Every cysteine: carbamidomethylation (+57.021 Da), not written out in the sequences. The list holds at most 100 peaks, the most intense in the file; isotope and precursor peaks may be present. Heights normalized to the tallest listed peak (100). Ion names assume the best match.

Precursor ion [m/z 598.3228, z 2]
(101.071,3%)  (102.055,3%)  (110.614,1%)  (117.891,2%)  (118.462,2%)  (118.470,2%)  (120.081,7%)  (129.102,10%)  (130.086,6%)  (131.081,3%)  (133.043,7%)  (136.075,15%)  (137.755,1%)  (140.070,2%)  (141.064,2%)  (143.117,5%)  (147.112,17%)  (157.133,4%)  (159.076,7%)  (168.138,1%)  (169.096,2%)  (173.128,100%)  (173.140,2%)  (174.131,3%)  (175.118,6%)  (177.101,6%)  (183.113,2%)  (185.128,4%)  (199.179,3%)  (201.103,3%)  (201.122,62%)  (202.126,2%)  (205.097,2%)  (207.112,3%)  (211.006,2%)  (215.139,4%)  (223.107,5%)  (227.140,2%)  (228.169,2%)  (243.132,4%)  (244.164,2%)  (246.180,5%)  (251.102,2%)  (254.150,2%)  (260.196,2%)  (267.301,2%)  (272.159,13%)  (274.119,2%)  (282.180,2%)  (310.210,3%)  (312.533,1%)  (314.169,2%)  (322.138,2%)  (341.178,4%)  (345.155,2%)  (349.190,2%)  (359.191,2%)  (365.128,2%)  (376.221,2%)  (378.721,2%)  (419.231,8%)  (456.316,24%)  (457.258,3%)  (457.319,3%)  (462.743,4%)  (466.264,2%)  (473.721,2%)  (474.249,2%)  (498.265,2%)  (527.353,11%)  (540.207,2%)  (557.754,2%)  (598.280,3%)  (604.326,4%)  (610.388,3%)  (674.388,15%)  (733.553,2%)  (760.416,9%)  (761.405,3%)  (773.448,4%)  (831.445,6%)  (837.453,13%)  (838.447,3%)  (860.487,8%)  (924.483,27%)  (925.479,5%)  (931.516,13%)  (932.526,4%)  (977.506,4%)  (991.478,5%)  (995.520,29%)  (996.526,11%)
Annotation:
- 173.128: a2
- 201.122: b2
- 995.520: y9
- 924.483: y8
- 456.316: y4
- 147.112: y1
- 136.075: immonium Y
- 674.388: y6
- 837.453: y7
- 272.159: b3
- 931.516: y9-CH4SO
- 996.526: y9 isotope
- 527.353: y5
- 129.102: y1-H2O
- 860.487: y8-CH4SO
- 419.231: y7++
- 159.076: AS internal
- 130.086: y1-NH3
- 246.180: y2
- 925.479: y8 isotope
- 223.107: SY-CO internal
- 932.526: y9-CH4SO isotope
- 462.743: y8++
- 157.133: LA-CO internal
- 977.506: y9-H2O
- 773.448: y7-CH4SO
- 185.128: LA internal
- 341.178: b4-H2O
- 310.210: PLV internal
- 174.131: a2 isotope
- 131.081: AS-CO internal
- 457.319: y4 isotope
- 610.388: y6-CH4SO
- 498.265: y9++
- 228.169: y2-H2O
- 359.191: b4
- 244.164: a3
- 251.102: SY internal
- 466.264: y9-CH4SO++
- 254.150: b3-H2O
- 282.180: APL internal
- 141.064: AS-H2O internal
- 202.126: b2 isotope
- 183.113: b2-H2O
- 322.138: ASY internal
- 169.096: AP internal
Putative peptide: SLASYM(+15.99)APLVK - 0.99
PTMs: oxidation on M6 | Formula: C54H90N12O16S | Intensity explained: 78% | Bond coverage: 8 of 10 | From protein: Uncharacterized protein (AXG93_3483s1150, A0A176WCM8) | Species: Marchantia polymorpha

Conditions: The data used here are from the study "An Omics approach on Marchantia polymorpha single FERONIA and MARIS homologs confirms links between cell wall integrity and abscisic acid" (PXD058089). Sample species: Marchantia polymorpha. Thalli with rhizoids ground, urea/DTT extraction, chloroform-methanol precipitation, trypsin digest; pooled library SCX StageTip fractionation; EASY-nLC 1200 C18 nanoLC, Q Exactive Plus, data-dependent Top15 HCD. The digestion used trypsin. The instrument in this experiment was Q Exactive Plus; ions were fragmented by HCD.